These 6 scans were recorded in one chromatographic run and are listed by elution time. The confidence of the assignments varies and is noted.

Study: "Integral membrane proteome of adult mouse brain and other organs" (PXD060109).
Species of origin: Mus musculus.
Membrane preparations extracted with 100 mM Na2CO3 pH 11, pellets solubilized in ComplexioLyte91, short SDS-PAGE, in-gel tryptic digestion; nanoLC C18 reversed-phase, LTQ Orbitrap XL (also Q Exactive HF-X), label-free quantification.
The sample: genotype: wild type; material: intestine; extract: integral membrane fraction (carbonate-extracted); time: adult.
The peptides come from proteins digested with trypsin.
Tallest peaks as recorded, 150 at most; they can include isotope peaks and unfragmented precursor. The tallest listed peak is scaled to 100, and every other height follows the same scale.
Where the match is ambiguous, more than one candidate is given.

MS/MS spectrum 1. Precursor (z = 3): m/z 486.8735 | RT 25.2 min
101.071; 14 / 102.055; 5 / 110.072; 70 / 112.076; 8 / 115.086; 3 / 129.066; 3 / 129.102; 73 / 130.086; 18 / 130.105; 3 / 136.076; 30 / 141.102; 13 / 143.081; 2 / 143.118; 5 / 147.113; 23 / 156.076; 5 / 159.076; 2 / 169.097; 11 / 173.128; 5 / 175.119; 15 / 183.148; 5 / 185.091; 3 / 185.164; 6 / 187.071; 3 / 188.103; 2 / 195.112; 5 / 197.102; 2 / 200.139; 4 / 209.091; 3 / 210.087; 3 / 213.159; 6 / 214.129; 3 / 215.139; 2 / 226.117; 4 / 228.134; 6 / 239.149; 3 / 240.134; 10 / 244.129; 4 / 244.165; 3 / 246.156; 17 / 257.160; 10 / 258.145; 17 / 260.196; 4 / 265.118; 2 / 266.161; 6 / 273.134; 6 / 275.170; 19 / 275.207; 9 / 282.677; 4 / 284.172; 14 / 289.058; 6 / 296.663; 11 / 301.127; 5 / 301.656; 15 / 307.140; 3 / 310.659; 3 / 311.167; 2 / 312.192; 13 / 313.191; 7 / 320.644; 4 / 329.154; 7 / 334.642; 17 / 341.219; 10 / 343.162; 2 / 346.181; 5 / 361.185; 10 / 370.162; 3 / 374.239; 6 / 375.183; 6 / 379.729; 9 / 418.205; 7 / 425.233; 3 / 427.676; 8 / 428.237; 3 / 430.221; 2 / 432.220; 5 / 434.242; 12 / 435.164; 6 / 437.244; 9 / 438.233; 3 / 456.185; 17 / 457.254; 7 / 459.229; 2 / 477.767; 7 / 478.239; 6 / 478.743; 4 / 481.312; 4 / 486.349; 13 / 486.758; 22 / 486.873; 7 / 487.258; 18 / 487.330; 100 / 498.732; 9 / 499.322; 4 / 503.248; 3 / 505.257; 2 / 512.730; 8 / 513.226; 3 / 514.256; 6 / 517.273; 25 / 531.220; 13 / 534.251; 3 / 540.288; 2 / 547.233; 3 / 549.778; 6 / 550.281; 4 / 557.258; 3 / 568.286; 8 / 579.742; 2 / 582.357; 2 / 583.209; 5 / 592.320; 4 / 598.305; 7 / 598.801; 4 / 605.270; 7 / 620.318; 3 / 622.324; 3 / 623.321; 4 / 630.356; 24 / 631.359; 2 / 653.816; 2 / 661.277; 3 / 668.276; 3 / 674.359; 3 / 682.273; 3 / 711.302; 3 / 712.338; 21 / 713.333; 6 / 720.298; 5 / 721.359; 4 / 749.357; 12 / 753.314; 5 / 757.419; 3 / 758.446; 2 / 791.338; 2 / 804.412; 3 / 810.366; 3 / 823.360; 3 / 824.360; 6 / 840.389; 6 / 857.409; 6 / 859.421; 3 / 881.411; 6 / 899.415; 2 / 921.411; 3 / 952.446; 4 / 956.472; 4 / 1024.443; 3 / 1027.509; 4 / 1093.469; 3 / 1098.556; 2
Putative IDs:
  HYTEHADGLC(triox)HK - 0.90
Fragment annotation:
- 147.113: y1
- 284.172: y2
- 435.164: y3
- 605.270: y5
- 720.298: y6
- 791.338: y7
- 579.742: y10^2
- 661.277: y11^2
- 301.127: b2
- 531.220: b4
- 668.276: b5
- 334.642: b5^2
- 370.162: b6^2
- 427.676: b7^2
- 456.185: b8^2
- 1024.443: b9
- 512.730: b9^2
- 129.102: y1-18
- 130.086: y1-17
- 266.161: y2-18
- 273.134: a2
- 486.873: parent^3
- 102.055: Imm-E
- 110.072: Imm-H
- 136.076: Imm-Y
- 130.105: y1-18 isotope

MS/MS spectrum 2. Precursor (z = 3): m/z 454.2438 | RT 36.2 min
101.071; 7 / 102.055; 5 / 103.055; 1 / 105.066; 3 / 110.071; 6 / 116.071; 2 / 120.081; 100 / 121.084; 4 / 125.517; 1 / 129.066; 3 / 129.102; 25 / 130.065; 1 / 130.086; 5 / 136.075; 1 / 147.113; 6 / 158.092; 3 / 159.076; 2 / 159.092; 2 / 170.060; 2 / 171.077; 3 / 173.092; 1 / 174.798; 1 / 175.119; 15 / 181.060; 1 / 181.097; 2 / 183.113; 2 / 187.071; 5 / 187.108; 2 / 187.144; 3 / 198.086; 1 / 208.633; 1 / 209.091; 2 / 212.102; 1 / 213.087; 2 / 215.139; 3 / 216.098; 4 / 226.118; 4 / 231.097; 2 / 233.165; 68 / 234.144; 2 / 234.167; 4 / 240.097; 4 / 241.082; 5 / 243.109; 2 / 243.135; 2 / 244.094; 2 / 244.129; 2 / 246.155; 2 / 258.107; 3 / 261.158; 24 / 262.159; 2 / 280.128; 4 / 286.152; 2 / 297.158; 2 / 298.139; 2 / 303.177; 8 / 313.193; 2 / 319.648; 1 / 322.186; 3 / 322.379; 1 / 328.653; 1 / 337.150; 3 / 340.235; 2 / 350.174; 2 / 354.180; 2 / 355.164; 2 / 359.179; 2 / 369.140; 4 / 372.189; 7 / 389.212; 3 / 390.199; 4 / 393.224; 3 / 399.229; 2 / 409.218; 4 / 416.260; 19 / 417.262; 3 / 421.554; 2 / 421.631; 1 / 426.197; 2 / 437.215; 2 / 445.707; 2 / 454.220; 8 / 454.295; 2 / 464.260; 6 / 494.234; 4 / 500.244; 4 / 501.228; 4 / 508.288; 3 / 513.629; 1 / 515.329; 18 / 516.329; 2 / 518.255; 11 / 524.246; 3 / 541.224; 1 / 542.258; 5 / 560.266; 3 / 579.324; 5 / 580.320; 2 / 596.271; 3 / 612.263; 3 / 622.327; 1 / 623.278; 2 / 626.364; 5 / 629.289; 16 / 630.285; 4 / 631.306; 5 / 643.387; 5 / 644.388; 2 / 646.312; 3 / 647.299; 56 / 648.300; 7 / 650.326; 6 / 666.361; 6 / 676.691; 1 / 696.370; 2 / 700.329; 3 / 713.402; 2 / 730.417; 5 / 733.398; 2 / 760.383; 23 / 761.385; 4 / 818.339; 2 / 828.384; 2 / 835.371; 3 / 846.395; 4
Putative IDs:
  (cam)-EKGSTASQVLQR - 0.40
  EK(cam)GSTASQVLQR - 0.40
  E(cam)KGSTASQVLQR - 0.05
The peaks do not settle the modification site.
Fragment annotation (first sequence):
- 175.119: y1
- 303.177: y2
- 416.260: y3
- 208.633: y3^2
- 515.329: y4
- 643.387: y5
- 730.417: y6
- 187.071: b1
- 372.189: b3
- 560.266: b5
- 631.306: b6
- 846.395: b8
- 158.092: y1-17
- 286.152: y2-17
- 626.364: y5-17
- 297.158: b2-18
- 298.139: b2-17
- 354.180: b3-18
- 355.164: b3-17
- 542.258: b5-18
- 700.329: b7-18
- 828.384: b8-18
- 159.076: a1
- 101.071: Imm-Q
- 102.055: Imm-E
- 417.262: y3 isotope
- 516.329: y4 isotope
- 644.388: y5 isotope

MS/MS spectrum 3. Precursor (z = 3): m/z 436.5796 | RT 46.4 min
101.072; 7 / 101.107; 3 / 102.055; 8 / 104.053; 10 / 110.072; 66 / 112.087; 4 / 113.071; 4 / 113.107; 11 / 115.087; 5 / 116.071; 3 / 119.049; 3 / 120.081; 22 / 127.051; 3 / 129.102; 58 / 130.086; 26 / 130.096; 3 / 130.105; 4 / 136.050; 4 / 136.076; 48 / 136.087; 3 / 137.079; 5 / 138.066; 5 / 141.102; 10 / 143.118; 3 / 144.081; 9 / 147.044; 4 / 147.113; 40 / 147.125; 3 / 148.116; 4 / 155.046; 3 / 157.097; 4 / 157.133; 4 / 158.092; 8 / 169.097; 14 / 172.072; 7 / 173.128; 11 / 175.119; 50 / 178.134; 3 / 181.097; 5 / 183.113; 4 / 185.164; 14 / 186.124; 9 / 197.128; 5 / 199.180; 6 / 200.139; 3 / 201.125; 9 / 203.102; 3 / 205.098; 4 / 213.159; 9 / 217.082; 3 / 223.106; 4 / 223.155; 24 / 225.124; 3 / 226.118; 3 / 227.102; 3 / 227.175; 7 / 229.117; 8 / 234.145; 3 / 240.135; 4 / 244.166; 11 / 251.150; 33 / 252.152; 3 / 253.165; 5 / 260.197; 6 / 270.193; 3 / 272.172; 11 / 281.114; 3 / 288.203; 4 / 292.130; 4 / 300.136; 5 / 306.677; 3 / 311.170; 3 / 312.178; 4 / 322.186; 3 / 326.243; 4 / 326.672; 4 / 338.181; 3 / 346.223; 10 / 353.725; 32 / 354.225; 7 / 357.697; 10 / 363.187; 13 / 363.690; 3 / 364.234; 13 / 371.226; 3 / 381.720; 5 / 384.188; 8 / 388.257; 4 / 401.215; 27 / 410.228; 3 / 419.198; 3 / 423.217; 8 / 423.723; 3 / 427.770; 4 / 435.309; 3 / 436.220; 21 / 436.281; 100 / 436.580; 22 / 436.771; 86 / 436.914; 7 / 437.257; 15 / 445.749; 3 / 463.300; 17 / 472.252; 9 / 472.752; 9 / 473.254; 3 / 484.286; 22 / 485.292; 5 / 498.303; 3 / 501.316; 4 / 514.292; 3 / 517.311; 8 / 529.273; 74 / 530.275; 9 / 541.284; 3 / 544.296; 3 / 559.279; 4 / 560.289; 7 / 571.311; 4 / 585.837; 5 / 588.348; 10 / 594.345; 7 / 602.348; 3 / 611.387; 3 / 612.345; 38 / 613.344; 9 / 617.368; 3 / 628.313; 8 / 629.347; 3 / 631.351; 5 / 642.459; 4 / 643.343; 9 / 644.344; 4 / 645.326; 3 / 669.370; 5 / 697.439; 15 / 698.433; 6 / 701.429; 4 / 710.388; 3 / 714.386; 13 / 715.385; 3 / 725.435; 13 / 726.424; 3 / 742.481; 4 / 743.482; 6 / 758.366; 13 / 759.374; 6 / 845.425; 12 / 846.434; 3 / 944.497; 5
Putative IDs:
  HLLVMK(cam)GAPER - 0.90
Fragment annotation:
- 175.119: y1
- 401.215: y3
- 472.252: y4
- 529.273: y5
- 714.386: y6
- 357.697: y6^2
- 845.425: y7
- 423.217: y7^2
- 944.497: y8
- 585.837: y10^2
- 251.150: b2
- 364.234: b3
- 463.300: b4
- 594.345: b5
- 158.092: y1-17
- 384.188: y3-17
- 346.223: b3-18
- 381.720: b6-17^2
- 410.228: b7-17^2
- 445.749: b8-17^2
- 223.155: a2
- 435.309: a4
- 436.580: parent^3
- 226.118: int GAP
- 326.243: int LLV
- 473.254: int VMK(cam)G
- 102.055: Imm-E
- 104.053: Imm-M
- 110.072: Imm-H
- 112.087: Imm-R-17
- 252.152: b2 isotope
- 423.723: y7^2 isotope
- 436.914: parent^3 isotope
- 530.275: y5 isotope
- 715.385: y6 isotope
- 846.434: y7 isotope

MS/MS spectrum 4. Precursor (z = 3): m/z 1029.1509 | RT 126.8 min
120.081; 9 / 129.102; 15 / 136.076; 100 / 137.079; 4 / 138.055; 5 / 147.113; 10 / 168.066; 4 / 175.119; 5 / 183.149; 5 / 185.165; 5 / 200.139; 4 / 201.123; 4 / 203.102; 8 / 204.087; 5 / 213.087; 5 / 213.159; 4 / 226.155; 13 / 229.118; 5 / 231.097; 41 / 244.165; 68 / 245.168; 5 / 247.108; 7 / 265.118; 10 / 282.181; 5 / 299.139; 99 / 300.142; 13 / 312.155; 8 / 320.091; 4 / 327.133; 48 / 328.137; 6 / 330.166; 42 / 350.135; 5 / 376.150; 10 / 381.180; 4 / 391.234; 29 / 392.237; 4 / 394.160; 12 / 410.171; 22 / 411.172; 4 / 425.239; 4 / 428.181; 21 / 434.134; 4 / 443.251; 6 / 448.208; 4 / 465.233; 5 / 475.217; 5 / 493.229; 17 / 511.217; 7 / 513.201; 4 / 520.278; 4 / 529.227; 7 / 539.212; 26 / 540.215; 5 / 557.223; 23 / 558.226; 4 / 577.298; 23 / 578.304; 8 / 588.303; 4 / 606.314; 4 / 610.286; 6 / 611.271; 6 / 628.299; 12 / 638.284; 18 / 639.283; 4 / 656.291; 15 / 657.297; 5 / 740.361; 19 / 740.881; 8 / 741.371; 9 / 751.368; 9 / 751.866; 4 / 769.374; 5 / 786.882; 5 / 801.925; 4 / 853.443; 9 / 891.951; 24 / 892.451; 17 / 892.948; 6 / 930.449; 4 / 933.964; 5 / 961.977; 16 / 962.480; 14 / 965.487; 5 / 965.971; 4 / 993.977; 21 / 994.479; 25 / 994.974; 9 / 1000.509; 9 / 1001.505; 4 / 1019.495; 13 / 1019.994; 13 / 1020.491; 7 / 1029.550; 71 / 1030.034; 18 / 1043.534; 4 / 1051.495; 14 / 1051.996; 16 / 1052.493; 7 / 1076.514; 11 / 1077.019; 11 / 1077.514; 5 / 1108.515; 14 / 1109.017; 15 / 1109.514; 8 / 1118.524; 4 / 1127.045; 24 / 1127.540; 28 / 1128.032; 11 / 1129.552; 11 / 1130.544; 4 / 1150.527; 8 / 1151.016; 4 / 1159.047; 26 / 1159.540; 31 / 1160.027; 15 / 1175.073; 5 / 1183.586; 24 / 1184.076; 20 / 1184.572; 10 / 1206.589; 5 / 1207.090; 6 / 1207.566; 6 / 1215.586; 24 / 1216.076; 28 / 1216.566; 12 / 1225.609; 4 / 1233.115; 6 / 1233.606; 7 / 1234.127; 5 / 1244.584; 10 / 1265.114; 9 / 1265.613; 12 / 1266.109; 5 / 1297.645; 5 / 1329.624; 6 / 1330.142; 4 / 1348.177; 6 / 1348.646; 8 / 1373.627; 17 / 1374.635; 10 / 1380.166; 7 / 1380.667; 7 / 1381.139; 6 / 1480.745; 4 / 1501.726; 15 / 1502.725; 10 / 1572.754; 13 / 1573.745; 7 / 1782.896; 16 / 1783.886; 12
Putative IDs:
  YYTEVITNN(deam)GM(ox)PLAKEDEFLYGEFPK - 0.98
Fragment annotation:
- 147.113: y1
- 244.165: y2
- 391.234: y3
- 520.278: y4
- 577.298: y5
- 740.361: y6
- 853.443: y7
- 1000.509: y8
- 1129.552: y9
- 1244.584: y10
- 1373.627: y11
- 1501.726: y12
- 751.368: y12^2
- 1572.754: y13
- 786.882: y13^2
- 1782.896: y15
- 891.951: y15^2
- 993.977: y17^2
- 1051.495: y18^2
- 1108.515: y19^2
- 1159.047: y20^2
- 1215.586: y21^2
- 1265.114: y22^2
- 1329.624: y23^2
- 1380.166: y24^2
- 327.133: b2
- 428.181: b3
- 557.223: b4
- 656.291: b5
- 769.374: b6
- 129.102: y1-18
- 226.155: y2-18
- 961.977: y17-64^2
- 1019.495: y18-64^2
- 1076.514: y19-64^2
- 1127.045: y20-64^2
- 1150.527: y20-17^2
- 1183.586: y21-64^2
- 1206.589: y21-18^2
- 1233.115: y22-64^2
- 410.171: b3-18
- 539.212: b4-18
- 638.284: b5-18
- 299.139: a2
- 529.227: a4
- 628.299: a5
- 185.165: int VI-28
- 200.139: int AK
- 201.123: int EV-28
- 203.102: int TE-28
- 213.087: int TE-18
- 213.159: int VI
- 229.118: int EV
- 231.097: int TE
- 247.108: int YT-18
- 265.118: int YT
- 282.181: int PLA
- 312.155: int TEV-18
- 320.091: int N(deam)GM(ox)
- 330.166: int TEV
- 350.135: int YGE
- 376.150: int YTE-18
- 394.160: int YTE
- 434.134: int NN(deam)GM(ox)
- 443.251: int TEVI
- 493.229: int YTEV
- 120.081: Imm-F
- 136.076: Imm-Y
- 137.079: Imm-Y isotope
- 245.168: y2 isotope
- 300.142: a2 isotope
- 328.137: b2 isotope
- 392.237: y3 isotope
- 411.172: b3-18 isotope
- 540.215: b4-18 isotope
- 558.226: b4 isotope
- 578.304: y5 isotope
- 639.283: b5-18 isotope
- 657.297: b5 isotope
- 751.866: y12^2 isotope
- 892.451: y15^2 isotope
- 892.948: y15^2 2nd isotope
- 962.480: y17-64^2 isotope
- 994.479: y17^2 isotope
- 994.974: y17^2 2nd isotope
- 1001.505: y8 isotope
- 1019.994: y18-64^2 isotope
- 1020.491: y18-64^2 2nd isotope
- 1051.996: y18^2 isotope
- 1052.493: y18^2 2nd isotope
- 1077.019: y19-64^2 isotope
- 1077.514: y19-64^2 2nd isotope
- 1109.017: y19^2 isotope
- 1109.514: y19^2 2nd isotope
- 1127.540: y20-64^2 isotope
- 1128.032: y20-64^2 2nd isotope
- 1159.540: y20^2 isotope
- 1207.090: y21-18^2 isotope
- 1233.606: y22-64^2 isotope
- 1265.613: y22^2 isotope
- 1266.109: y22^2 2nd isotope
- 1374.635: y11 isotope
- 1380.667: y24^2 isotope
- 1502.725: y12 isotope
- 1573.745: y13 isotope
- 1783.886: y15 isotope

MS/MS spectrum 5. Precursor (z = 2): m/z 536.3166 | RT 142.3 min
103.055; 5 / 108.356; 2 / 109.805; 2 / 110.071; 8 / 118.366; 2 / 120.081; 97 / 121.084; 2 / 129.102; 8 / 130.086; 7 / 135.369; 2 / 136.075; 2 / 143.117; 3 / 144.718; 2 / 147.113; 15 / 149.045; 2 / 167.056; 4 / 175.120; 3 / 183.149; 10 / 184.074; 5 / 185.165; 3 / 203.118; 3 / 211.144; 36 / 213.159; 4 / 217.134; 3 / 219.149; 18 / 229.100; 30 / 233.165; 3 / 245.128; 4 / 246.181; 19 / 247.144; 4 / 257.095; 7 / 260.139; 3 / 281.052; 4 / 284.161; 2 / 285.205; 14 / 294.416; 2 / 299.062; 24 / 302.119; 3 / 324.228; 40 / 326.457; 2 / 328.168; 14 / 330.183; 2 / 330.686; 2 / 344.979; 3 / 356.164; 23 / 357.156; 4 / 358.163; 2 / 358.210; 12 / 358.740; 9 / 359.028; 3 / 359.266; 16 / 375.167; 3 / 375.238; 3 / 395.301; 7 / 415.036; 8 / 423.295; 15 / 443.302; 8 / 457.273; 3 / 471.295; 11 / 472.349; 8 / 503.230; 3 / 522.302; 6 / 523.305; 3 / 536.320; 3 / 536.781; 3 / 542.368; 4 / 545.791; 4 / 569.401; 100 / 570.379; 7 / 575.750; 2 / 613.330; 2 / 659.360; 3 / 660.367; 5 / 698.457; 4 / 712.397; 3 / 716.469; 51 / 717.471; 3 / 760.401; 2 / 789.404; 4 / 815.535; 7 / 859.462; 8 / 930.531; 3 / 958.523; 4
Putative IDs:
  C(pyrocam)LVFPLIVK - 0.75
Fragment annotation:
- 147.113: y1
- 246.181: y2
- 359.266: y3
- 472.349: y4
- 569.401: y5
- 285.205: y5^2
- 716.469: y6
- 358.740: y6^2
- 815.535: y7
- 257.095: b2
- 356.164: b3
- 503.230: b4
- 129.102: y1-18
- 130.086: y1-17
- 229.100: a2
- 328.168: a3
- 536.320: parent^2
- 183.149: int PL-28
- 185.165: int LV-28
- 211.144: int PL
- 213.159: int LV
- 217.134: int FP-28
- 219.149: int VF-28
- 245.128: int FP
- 247.144: int VF
- 324.228: int PLI
- 358.210: int FPL
- 423.295: int PLIV
- 471.295: int FPLI
- 120.081: Imm-F
- 121.084: Imm-F isotope
- 717.471: y6 isotope

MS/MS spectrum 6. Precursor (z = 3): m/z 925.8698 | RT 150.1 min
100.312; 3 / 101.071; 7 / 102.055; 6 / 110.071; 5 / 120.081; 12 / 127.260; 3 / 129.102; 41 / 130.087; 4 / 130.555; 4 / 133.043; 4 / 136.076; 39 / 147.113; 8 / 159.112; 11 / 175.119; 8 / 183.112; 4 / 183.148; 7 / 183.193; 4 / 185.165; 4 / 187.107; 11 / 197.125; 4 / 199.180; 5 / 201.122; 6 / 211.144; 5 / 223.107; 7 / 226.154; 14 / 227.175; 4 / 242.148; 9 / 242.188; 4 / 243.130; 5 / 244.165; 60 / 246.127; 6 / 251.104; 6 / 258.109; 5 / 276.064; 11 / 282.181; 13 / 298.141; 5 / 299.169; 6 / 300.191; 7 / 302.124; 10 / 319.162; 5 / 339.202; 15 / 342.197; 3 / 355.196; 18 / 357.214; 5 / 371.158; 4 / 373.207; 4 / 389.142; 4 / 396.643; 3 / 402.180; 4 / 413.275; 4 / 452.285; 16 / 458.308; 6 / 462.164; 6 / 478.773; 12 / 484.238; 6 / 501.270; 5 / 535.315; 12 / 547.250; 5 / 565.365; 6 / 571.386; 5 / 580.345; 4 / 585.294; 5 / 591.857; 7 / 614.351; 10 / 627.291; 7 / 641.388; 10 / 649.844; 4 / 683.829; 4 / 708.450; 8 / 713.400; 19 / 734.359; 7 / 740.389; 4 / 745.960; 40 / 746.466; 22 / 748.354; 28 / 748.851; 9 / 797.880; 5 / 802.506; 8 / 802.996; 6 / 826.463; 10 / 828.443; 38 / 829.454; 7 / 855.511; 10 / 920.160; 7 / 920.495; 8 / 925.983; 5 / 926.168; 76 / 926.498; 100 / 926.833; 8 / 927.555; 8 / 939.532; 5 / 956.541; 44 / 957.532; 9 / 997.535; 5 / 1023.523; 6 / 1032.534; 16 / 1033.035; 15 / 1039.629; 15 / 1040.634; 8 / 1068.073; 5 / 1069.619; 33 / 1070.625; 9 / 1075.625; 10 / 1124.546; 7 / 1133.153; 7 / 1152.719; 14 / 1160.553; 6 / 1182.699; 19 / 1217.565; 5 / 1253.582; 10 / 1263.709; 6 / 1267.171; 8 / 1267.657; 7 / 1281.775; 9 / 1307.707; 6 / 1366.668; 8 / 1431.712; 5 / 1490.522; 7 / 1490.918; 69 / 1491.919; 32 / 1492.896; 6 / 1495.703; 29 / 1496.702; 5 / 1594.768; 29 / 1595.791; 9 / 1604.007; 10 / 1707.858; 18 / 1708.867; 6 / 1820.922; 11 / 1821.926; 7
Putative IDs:
  SVDC(cam)LQGILSVIPLQLLAFHLAVLR - 0.90
Fragment annotation:
- 175.119: y1
- 458.308: y4
- 571.386: y5
- 708.450: y6
- 855.511: y7
- 1039.629: y9
- 1152.719: y10
- 1490.918: y13
- 745.960: y13^2
- 1604.007: y14
- 802.506: y14^2
- 187.107: b2
- 462.164: b4
- 1267.657: b12-18
- 159.112: a2
- 282.181: int LSV-18
- 299.169: int LQG
- 300.191: int LSV
- 339.202: int PLQ
- 402.180: int C(cam)LQ
- 413.275: int ILSV
- 452.285: int IPLQ
- 565.365: int PLQLL
- 101.071: Imm-Q
- 110.071: Imm-H
- 120.081: Imm-F
- 133.043: Imm-C(cam)
- 746.466: y13^2 isotope
- 1040.634: y9 isotope
- 1491.919: y13 isotope